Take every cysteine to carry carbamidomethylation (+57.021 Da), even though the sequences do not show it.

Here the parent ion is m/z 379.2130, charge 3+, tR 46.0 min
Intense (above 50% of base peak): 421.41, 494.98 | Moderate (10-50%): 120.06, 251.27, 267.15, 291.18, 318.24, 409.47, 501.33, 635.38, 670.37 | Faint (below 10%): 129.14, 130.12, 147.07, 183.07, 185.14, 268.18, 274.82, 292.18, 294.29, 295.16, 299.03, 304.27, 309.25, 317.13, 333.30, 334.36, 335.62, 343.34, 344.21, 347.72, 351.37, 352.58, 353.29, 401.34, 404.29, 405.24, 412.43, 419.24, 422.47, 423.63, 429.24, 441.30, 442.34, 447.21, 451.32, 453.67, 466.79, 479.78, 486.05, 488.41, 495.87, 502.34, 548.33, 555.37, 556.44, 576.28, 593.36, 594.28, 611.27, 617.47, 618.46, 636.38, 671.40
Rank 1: FFRPSPISGK
Match confidence: confident
Competing matches: none
Precursor error: -1.2 ppm; Matched intensity: 63%; Organism: Mesomycoplasma hyopneumoniae; Measured neutral mass: 1134.617 Da; Stretches of unproven order: none
Explained peaks:
mz,ion
494.98,y9^2
421.41,y8^2
291.18,y3
251.27,y5^2
635.38,b5
318.24,b5^2
501.33,y5
120.06,immonium F
267.15,a2
404.29,y4
548.33,b4
147.07,y1
636.38,b5 iso1
451.32,b3
129.14,y1-18
343.34,y7^2
502.34,y5 iso1
466.79,b8^2
405.24,y4 iso1

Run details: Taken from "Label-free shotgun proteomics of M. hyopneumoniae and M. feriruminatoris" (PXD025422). Organisms in this study: Mesomycoplasma hyopneumoniae 232 and Mycoplasma feriruminatoris. Recorded for this sample: strain: 232; material: cells; medium: Hayflick medium without glucose with 0.5% sodium pyruvate; time: 48 h growth. Proteins were cut into peptides with trypsin. Peptides were fragmented with CID and the spectra were recorded on LTQ Orbitrap Velos. Fragment masses are of low resolution, good to about 0.5 m/z.